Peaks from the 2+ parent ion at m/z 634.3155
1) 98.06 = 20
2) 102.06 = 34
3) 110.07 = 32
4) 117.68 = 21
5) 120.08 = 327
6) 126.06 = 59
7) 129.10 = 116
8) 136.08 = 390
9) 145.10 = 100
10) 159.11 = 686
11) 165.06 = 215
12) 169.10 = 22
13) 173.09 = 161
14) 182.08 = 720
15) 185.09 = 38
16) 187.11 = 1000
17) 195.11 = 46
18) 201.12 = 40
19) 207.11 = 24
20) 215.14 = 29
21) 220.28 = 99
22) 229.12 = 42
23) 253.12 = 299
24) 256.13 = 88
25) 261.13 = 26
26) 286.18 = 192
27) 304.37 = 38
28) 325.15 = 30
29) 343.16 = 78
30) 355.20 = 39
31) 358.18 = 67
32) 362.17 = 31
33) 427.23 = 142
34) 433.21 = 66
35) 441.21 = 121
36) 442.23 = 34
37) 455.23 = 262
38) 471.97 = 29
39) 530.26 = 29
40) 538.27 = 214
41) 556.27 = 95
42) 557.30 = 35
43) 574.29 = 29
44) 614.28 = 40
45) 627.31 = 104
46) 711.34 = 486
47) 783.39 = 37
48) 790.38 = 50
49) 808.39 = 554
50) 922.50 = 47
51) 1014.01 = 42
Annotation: 136.08: Y immonium | 145.10: TA-CO internal | 159.11: a2+ | 169.10: b2-H2O+ | 173.09: TA internal | 182.08: y1+ | 185.09: SP internal | 187.11: b2+ | 195.11: PP internal | 253.12: y2+ | 261.13: PY internal | 286.18: b3+ | 355.20: b4-H2O+ | 358.18: PPY internal | 362.17: PYT internal | 433.21: PYTA internal | 442.23: b5-H2O+ | 530.26: PPYTA internal | 556.27: PPPYT internal | 557.30: b6+ | 614.28: y5+ | 627.31: PPPYTA internal | 711.34: y6+ | 790.38: y7-H2O+ | 808.39: y7+
Best match: SVVSSPPPYTAY
Probability: 0.99
Next best: none close
Elemental formula: C59H86N12O19
Monoisotopic mass: 1266.6132 Da
Matched intensity: 71%
Bond coverage: 7 of 11
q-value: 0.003
Precursor neutral mass: 1266.616 Da

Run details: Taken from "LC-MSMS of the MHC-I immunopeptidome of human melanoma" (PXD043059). Sample organism: Homo sapiens. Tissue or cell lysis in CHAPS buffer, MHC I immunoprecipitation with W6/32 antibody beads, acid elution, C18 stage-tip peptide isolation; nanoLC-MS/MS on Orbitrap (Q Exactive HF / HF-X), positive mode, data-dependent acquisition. Undigested sample; no protease applied.